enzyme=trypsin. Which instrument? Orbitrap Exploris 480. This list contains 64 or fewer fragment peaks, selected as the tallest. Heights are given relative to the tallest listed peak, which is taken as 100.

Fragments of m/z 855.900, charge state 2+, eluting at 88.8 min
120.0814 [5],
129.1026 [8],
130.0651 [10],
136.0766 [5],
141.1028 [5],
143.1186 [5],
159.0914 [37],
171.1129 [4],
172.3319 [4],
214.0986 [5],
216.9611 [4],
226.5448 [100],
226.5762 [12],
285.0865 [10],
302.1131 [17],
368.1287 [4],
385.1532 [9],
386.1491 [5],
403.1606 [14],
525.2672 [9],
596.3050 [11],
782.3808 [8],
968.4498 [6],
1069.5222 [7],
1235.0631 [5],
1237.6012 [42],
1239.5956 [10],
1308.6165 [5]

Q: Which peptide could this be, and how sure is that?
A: WDTAPATWWASSGFK
Confidence: high, 99%

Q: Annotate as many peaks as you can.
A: 525.2672 -> y5, 596.3050 -> y6, 782.3808 -> y7, 968.4498 -> y8, 1069.5222 -> y9, 1237.6012 -> y11, 1308.6165 -> y12, 302.1131 -> b2, 403.1606 -> b3, 129.1026 -> y1-H2O, 385.1532 -> b3-H2O, 120.0814 -> imm. F, 159.0914 -> imm. W

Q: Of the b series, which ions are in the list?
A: b2 and b3.

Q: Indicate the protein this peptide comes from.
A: SGNH hydrolase-type esterase domain-containing protein (FOMPIDRAFT_1157607, S8EH10, Fomitopsis schrenkii), residues 48 to 62.

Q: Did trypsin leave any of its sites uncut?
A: Missed sites: 0.

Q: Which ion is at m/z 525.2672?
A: Peak at m/z 525.2672, assigned y5: the last 5 residues (SSGFK), charge 1+.